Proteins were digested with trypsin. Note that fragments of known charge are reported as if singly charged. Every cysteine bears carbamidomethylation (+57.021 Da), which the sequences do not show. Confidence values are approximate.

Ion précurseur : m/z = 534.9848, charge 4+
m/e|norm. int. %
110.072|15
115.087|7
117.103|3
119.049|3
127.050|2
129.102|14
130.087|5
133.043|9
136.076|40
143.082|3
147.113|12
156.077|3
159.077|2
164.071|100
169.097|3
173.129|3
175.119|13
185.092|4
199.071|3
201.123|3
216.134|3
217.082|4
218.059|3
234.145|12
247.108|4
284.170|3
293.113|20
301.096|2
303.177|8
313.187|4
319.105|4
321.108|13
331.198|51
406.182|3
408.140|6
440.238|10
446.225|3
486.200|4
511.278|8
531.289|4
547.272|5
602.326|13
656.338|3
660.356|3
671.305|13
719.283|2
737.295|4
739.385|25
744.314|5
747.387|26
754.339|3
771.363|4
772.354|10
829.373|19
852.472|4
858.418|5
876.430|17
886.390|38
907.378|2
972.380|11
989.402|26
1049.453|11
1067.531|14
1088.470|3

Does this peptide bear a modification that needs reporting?
No, nothing to report.

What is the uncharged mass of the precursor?
2135.910 Da, which is the difference m/z − 1.00728 multiplied by 4.

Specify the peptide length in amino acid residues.
18 residues long.

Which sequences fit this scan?
AALREDDDYVCGTCAHQR 99%

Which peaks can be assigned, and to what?
110.072 → immonium H
115.087 → a2
133.043 → immonium C(cam)
136.076 → immonium Y
143.082 → b2
175.119 → y1
301.096 → internal CGT-H2O
303.177 → y2
319.105 → internal CGT
406.182 → y7-H2O^2
440.238 → y3
486.200 → y8-H2O^2
511.278 → y4
656.338 → b6
671.305 → y5
754.339 → b7-NH3
771.363 → b7
772.354 → y6
829.373 → y7
886.390 → b8
972.380 → y8-NH3
989.402 → y8
1049.453 → b9
1088.470 → y9

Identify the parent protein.
[histone H3]-trimethyl-L-lysine(4) demethylase (SFRICE_002305, A0A2H1W9J5, Spodoptera frugiperda), residues 1585 to 1602; number of other genes with the same peptide: 1.

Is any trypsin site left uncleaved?
Missed cleavage count: 1; located after R4.

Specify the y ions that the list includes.
y1, y2, y3, y4, y5, y6, y7, y8 and y9.